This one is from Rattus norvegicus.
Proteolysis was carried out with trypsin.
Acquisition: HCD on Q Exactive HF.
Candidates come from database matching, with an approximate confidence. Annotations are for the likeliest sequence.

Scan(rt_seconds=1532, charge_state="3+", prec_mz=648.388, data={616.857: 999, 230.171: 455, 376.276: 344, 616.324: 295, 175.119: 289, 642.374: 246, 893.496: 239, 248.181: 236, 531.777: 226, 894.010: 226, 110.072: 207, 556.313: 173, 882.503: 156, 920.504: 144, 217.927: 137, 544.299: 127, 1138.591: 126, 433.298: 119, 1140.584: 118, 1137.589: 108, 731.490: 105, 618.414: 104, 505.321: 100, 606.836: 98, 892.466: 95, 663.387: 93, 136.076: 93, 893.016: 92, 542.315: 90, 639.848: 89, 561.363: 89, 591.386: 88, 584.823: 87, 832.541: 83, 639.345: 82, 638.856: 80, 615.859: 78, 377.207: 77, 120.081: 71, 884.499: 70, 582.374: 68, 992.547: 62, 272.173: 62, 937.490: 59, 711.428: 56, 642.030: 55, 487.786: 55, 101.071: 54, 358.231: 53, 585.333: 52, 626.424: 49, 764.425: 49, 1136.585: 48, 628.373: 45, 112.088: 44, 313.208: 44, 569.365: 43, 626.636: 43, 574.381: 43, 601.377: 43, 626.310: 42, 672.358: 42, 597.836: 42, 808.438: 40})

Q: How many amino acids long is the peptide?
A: Peptide length = 10 residues.

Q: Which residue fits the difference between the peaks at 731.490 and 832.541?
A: Observed 101.051, residue mass 101.048, matched to threonine (T).

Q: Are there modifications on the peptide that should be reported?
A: Yes. Modification list: a TMT 6/10/11-plex tag on the N-terminus, a TMT 6/10/11-plex tag on K1 and a TMT 6/10/11-plex tag on K10.

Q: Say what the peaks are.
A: y1 +K[TMT6plex] 376.276, y2 +E 505.321, y3 +L 618.414, y4 +L 731.490, y5 +T 832.541, b4^2+ 487.786, b5^2+ +H 556.313, b6^2+ +T 606.836, b7^2+ +L 663.387, y3-NH3 601.377, b6-H2O^2+ 597.836, parent-H2O^3+ 642.374, imm(H) 110.072, tag ion 230.171

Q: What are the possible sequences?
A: {"[TMT6plex]-K[TMT6plex]EEEHTLLEK[TMT6plex]": "confident, 99%"}

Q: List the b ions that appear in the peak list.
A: b4, b5, b6 and b7.

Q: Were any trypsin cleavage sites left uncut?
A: Missed after K1; count 1.

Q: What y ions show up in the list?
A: y1, y2, y3, y4 and y5.

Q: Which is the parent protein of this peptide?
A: Nephrocystin 1 (Nphp1, A0ABK0LIM9), residues 82 to 91.